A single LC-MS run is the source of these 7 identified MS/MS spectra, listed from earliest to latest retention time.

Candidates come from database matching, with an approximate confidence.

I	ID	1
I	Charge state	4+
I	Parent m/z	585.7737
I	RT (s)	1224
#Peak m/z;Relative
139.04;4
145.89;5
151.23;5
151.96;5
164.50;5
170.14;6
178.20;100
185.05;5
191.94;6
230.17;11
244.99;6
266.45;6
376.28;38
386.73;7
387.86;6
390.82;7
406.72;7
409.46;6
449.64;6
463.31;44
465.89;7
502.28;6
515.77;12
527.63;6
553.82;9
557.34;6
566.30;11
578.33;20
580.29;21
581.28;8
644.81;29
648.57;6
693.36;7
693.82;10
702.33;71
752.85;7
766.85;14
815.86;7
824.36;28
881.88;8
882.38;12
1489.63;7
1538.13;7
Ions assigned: 376.28 y1, 463.31 y2, 578.33 y3, 693.36 y4, 386.73 b4^2, 515.77 b6^2, 580.29 b7^2, 644.81 b8^2, 702.33 b9^2, 766.85 b10^2, 824.36 b11^2, 881.88 b12^2, 693.82 b9-NH3^2, 815.86 b11-NH3^2, 230.17 intact tag, 882.38 b12^2 M+1
Match: RK[+229.1629]EEEEEEDEDDDSK[+229.1629], 0.99

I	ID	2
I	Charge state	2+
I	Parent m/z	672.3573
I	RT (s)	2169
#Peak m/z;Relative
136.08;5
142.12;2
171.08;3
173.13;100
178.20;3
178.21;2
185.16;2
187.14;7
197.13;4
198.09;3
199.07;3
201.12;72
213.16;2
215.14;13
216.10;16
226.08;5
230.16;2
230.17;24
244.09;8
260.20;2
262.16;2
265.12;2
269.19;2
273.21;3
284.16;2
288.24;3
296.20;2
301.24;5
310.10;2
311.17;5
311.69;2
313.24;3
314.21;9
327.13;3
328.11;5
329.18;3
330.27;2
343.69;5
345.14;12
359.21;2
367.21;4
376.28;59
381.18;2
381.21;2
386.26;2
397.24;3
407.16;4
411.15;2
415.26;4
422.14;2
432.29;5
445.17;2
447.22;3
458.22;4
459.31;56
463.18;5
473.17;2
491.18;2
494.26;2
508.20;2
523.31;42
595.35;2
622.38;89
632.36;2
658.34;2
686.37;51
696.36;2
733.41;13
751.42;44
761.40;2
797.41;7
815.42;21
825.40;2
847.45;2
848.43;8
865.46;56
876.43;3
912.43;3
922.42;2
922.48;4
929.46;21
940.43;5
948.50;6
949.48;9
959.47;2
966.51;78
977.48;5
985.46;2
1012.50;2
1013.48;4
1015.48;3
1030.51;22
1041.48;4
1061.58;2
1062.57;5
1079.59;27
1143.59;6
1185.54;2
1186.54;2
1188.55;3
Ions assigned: 376.28 y1, 523.31 y2, 686.37 y3, 815.42 y4, 929.46 y5, 1030.51 y6, 1143.59 y7, 201.12 b2, 314.21 b3, 415.26 b4, 658.34 b6, 459.31 y2-CH4SO, 622.38 y3-CH4SO, 751.42 y4-CH4SO, 797.41 y4-H2O, 865.46 y5-CH4SO, 912.43 y5-NH3, 966.51 y6-CH4SO, 1012.50 y6-H2O, 1013.48 y6-NH3, 1079.59 y7-CH4SO, 296.20 b3-H2O, 397.24 b4-H2O, 173.13 a2, 185.16 internal VI-CO, 187.14 internal IT-CO, 197.13 internal IT-H2O, 198.09 internal TN-H2O, 213.16 internal VI, 215.14 internal IT, 216.10 internal TN, 226.08 internal NE-H2O, 244.09 internal NE, 311.17 internal ITN-H2O, 327.13 internal TNE-H2O, 329.18 internal ITN, 345.14 internal TNE, 407.16 internal NEY, 458.22 internal ITNE, 508.20 internal TNEY, 136.08 Y immonium, 230.17 intact tag
Match: TVITNEYM[+15.9949]K[+229.1629], 0.99

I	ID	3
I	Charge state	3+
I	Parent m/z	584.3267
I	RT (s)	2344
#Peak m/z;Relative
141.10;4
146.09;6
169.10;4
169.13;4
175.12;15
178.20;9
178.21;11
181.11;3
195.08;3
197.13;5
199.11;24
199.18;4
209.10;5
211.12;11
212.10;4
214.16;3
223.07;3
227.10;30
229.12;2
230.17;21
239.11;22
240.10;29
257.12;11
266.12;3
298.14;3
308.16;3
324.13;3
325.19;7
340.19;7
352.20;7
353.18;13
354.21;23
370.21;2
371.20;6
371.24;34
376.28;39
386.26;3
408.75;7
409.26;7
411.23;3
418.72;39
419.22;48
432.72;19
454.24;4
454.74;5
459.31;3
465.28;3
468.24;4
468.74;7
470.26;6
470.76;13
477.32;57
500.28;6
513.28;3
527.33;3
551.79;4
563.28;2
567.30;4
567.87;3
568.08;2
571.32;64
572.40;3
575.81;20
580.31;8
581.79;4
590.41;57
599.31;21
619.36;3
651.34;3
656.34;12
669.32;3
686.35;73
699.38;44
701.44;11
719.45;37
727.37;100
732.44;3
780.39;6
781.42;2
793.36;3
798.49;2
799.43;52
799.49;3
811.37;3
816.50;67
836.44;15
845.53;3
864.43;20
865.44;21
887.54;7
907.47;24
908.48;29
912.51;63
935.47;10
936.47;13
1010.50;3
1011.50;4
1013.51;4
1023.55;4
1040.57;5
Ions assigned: 376.28 y1, 477.32 y2, 590.41 y3, 719.45 y4, 816.50 y5, 408.75 y5^2, 887.54 y6, 371.20 b3, 599.31 b5, 656.34 b6, 727.37 b7, 864.43 b8, 432.72 b8^2, 935.47 b9, 468.24 b9^2, 459.31 y2-H2O, 572.40 y3-H2O, 701.44 y4-H2O, 798.49 y5-H2O, 571.32 a5, 699.38 a7, 836.44 a8, 907.47 a9, 266.12 internal GAH, 298.14 internal APE, 340.19 internal PEL, 411.23 internal APEL, 230.17 intact tag, 409.26 y5^2 M+1, 865.44 b8 M+1
Match: VDRLDGAHAPELTK[+229.1629], 0.99

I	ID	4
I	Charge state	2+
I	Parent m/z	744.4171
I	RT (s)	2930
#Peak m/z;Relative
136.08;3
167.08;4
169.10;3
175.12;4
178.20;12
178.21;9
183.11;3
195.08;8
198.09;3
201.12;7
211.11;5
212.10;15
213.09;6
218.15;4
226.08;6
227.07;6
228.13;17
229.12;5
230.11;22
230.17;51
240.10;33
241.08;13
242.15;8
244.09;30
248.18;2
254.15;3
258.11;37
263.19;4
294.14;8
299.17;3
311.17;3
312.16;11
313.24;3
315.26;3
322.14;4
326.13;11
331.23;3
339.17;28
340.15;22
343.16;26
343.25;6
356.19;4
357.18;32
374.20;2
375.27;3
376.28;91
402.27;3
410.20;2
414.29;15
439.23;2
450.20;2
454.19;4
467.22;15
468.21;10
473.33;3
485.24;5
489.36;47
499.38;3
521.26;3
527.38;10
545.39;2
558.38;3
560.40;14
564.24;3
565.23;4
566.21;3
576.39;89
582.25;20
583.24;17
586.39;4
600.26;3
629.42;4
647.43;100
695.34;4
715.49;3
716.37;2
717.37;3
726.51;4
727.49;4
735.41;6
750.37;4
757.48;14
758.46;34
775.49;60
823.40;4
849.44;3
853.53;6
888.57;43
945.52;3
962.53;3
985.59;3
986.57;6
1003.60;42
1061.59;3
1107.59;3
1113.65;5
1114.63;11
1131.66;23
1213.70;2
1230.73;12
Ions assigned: 376.28 y1, 489.36 y2, 576.39 y3, 647.43 y4, 775.49 y5, 888.57 y6, 1003.60 y7, 1131.66 y8, 1230.73 y9, 258.11 b2, 357.18 b3, 485.24 b4, 600.26 b5, 558.38 y3-H2O, 629.42 y4-H2O, 757.48 y5-H2O, 758.46 y5-NH3, 985.59 y7-H2O, 986.57 y7-NH3, 1113.65 y8-H2O, 1114.63 y8-NH3, 1213.70 y9-NH3, 240.10 b2-H2O, 241.08 b2-NH3, 339.17 b3-H2O, 340.15 b3-NH3, 467.22 b4-H2O, 468.21 b4-NH3, 582.25 b5-H2O, 583.24 b5-NH3, 695.34 b6-H2O, 823.40 b7-H2O, 230.11 a2, 735.41 precursor-H2O^2, 183.11 internal SL-H2O, 201.12 internal SL, 211.11 internal EV-H2O, 228.13 internal VQ, 229.12 internal EV, 242.15 internal LQ, 244.09 internal QD, 343.16 internal VQD, 230.17 intact tag
Match: QEVQDLQASLK[+229.1629], 0.99

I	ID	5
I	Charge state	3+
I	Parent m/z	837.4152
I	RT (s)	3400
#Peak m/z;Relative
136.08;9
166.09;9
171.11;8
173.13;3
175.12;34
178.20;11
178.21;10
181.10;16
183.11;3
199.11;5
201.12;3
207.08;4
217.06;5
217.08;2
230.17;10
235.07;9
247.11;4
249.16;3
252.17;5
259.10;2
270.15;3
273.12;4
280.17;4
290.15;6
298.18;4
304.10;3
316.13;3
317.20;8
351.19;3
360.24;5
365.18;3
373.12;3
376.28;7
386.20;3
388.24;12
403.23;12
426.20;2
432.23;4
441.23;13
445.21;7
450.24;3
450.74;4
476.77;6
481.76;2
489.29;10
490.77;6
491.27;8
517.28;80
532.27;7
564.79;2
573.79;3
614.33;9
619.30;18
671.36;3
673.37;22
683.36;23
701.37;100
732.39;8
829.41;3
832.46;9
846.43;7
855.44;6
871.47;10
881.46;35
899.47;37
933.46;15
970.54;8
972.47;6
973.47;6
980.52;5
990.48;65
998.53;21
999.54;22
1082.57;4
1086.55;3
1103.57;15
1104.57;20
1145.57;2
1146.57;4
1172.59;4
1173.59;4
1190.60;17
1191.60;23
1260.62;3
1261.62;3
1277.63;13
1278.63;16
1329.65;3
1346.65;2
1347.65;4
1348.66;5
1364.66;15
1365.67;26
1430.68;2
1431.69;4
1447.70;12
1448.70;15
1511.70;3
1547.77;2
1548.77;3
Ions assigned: 175.12 y1, 290.15 y2, 403.23 y3, 532.27 y4, 619.30 y5, 732.39 y6, 846.43 y7, 933.46 y8, 990.48 y9, 1103.57 y10, 1190.60 y11, 1277.63 y12, 1364.66 y13, 1511.70 y14, 317.20 b1, 388.24 b2, 517.28 b3, 614.33 b4, 701.37 b5, 899.47 b7, 998.53 b8, 1145.57 b9, 273.12 y2-NH3, 386.20 y3-NH3, 829.41 y7-NH3, 972.47 y9-H2O, 1086.55 y10-NH3, 1172.59 y11-H2O, 1346.65 y13-H2O, 1447.70 y14-CH4SO, 683.36 b5-H2O, 881.46 b7-H2O, 980.52 b8-H2O, 360.24 a2, 489.29 a3, 673.37 a5, 871.47 a7, 970.54 a8, 171.11 internal LG, 173.13 internal TV-CO, 181.10 internal PT-H2O, 183.11 internal TV-H2O, 199.11 internal PT, 201.12 internal TV, 207.08 internal M[+15.9949]S-CO, 217.06 internal M[+15.9949]S-H2O, 217.08 internal SE, 235.07 internal M[+15.9949]S, 247.11 internal VM[+15.9949], 259.10 internal GSN, 280.17 internal PTV-H2O, 298.18 internal PTV, 445.21 internal PTVM[+15.9949], 230.17 intact tag, 973.47 y9-H2O M+1, 999.54 b8 M+1, 1104.57 y10 M+1, 1146.57 b9 M+1, 1173.59 y11-H2O M+1, 1191.60 y11 M+1, 1278.63 y12 M+1, 1347.65 y13-H2O M+1, 1348.66 y13-H2O M+2, 1365.67 y13 M+1, 1448.70 y14-CH4SO M+1
Match: [+229.1629]-SAEPSPTVM[+15.9949]SSSLGSNLSELDR picked at isotope +1, 0.99

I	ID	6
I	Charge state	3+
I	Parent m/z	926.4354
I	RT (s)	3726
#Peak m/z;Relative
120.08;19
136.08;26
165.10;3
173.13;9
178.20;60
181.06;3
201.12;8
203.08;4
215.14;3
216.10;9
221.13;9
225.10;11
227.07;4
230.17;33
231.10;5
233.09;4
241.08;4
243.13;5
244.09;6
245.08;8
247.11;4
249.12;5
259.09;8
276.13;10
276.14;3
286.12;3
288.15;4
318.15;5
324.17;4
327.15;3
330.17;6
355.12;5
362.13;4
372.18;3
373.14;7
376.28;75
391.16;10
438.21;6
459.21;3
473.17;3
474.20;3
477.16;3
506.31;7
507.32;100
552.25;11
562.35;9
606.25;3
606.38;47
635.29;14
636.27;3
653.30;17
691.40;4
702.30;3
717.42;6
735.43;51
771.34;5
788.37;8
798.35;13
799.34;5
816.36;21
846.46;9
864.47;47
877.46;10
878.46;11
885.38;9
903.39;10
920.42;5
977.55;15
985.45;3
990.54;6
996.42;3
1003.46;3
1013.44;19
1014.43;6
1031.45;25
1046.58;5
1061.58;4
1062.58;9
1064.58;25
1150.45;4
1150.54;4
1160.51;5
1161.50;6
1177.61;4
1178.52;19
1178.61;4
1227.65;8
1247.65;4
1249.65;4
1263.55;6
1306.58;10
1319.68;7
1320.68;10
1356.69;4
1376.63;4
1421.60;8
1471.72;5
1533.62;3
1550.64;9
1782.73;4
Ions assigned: 376.28 y1, 507.32 y2, 606.38 y3, 735.43 y4, 864.47 y5, 977.55 y6, 1064.58 y7, 1227.65 y8, 1356.69 y9, 1471.72 y10, 225.10 b2, 324.17 b3, 438.21 b4, 552.25 b5, 653.30 b6, 327.15 b6^2, 816.36 b7, 903.39 b8, 1031.45 b9, 1178.52 b10, 1306.58 b11, 1421.60 b12, 1550.64 b13, 717.42 y4-H2O, 846.46 y5-H2O, 1046.58 y7-H2O, 635.29 b6-H2O, 636.27 b6-NH3, 318.15 b6-H2O^2, 798.35 b7-H2O, 799.34 b7-NH3, 885.38 b8-H2O, 1013.44 b9-H2O, 1014.43 b9-NH3, 1160.51 b10-H2O, 1161.50 b10-NH3, 702.30 b12-H2O^2, 1533.62 b13-NH3, 1782.73 b15-H2O, 788.37 a7, 1003.46 a9, 173.13 internal SL-CO, 201.12 internal SL, 215.14 internal LE-CO, 216.10 internal NT, 227.07 internal DE-H2O, 231.10 internal EE-CO, 241.08 internal EE-H2O, 243.13 internal LE, 244.09 internal QD, 245.08 internal DE, 259.09 internal EE, 276.13 internal QF, 330.17 internal SLE, 355.12 internal QDE-H2O, 372.18 internal LEE, 373.14 internal QDE, 391.16 internal FQD, 459.21 internal SLEE, 120.08 F immonium, 136.08 Y immonium, 230.17 intact tag
Match: HSVNNTYSQFQDEYSLEEVMK[+229.1629], 0.99

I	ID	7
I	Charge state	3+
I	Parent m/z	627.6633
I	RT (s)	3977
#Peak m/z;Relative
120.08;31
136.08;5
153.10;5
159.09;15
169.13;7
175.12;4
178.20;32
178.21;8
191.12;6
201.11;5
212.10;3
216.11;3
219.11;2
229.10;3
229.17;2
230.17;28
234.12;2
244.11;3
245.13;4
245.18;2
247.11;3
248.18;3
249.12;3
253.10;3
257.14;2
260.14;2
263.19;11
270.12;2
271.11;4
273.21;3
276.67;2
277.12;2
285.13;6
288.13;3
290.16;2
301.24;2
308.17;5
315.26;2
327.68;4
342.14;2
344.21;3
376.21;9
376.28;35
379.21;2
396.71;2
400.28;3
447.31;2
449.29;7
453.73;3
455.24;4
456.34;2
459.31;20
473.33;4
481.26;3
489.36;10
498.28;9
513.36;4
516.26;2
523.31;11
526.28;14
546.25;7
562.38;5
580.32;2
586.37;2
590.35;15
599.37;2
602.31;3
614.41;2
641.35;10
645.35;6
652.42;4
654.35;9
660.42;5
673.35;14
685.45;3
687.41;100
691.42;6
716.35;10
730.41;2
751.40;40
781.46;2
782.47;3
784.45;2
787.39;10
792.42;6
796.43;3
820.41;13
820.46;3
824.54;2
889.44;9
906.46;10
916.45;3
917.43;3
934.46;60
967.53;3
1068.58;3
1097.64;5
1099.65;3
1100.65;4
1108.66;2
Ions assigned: 376.28 y1, 523.31 y2, 654.35 y3, 327.68 y3^2, 751.40 y4, 376.21 y4^2, 219.11 b2, 526.28 b5, 673.35 b6, 820.41 b7, 934.46 b8, 516.26 b9^2, 459.31 y2-CH4SO, 590.35 y3-CH4SO, 687.41 y4-CH4SO, 344.21 y4-CH4SO^2, 916.45 b8-H2O, 917.43 b8-NH3, 191.12 a2, 498.28 a5, 645.35 a6, 792.42 a7, 906.46 a8, 308.17 internal GLH, 379.21 internal AGLH, 455.24 internal GLHF, 546.25 internal HFFN, 120.08 F immonium, 230.17 intact tag
Match: FAGLHFFNPVPMM[+15.9949]K[+229.1629], 0.98

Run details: Derived from Mus musculus. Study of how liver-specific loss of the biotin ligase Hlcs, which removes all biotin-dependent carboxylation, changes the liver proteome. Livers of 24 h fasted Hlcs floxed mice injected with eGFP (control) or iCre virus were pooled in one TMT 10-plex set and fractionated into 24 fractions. The sample: run type: fraction series; material: liver; genotype: Hlcs floxed; time: 24 h fasted; tmt mix: eGFP-injected control and iCre-injected Hlcs liver knockout; fraction: 24. Protease for the digest: trypsin. Spectra from Orbitrap Fusion Lumos, fragmentation method HCD.